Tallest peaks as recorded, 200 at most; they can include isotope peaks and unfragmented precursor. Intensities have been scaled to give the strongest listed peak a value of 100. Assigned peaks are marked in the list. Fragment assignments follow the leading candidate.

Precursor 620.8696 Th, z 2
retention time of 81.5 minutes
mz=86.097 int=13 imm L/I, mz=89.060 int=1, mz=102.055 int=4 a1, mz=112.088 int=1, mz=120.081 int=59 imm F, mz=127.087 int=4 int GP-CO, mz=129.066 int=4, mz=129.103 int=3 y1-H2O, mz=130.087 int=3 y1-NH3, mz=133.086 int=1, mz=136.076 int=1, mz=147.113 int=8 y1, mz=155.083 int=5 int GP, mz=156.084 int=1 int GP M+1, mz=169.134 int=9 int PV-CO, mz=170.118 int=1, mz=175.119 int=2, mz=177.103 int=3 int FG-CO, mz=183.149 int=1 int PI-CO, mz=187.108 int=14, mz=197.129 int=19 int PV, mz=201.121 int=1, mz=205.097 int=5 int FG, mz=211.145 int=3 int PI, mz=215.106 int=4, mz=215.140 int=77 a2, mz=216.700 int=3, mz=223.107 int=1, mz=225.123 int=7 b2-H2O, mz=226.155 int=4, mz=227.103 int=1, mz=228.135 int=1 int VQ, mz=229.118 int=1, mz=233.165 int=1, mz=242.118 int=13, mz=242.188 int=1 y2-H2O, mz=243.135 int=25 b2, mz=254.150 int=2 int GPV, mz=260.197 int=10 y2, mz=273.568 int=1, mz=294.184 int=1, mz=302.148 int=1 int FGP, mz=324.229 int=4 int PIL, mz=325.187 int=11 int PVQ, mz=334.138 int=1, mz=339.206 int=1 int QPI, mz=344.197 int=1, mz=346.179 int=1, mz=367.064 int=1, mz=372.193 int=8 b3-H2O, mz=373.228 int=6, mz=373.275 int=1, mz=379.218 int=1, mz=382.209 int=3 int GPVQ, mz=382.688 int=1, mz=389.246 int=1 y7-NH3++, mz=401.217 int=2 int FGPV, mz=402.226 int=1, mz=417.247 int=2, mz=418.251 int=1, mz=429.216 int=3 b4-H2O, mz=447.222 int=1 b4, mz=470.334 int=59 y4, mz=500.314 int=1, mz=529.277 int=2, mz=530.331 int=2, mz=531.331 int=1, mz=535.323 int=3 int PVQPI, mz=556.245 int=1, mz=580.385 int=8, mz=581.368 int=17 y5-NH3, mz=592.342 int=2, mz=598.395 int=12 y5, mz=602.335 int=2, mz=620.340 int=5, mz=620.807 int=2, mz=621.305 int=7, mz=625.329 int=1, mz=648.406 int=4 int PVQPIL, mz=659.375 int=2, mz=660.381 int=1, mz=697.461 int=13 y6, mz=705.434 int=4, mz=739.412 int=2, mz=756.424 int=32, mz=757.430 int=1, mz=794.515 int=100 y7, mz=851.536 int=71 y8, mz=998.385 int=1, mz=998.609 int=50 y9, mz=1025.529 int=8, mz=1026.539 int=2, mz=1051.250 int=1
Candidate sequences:
#1 EIFGPVQPILK - very high, 99%
Theoretical neutral mass: 1239.7227 Da
Intensity explained: 80%
Bond coverage: 8 of 10
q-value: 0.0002
Protein match: Retinaldehyde dehydrogenase 3 (ALDH1A3, P47895)
Protein's organism: Homo sapiens
Observed mass: 1239.725 Da
Order not shown by the fragments: E1-I2, P8-I9

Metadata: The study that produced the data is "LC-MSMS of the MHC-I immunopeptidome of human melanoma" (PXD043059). The analysed material came from Homo sapiens. Conditions of this sample: extract: MHC class I immunoprecipitated peptides. No protease digestion was performed before the peptides were measured. MS instrument: orbitrap.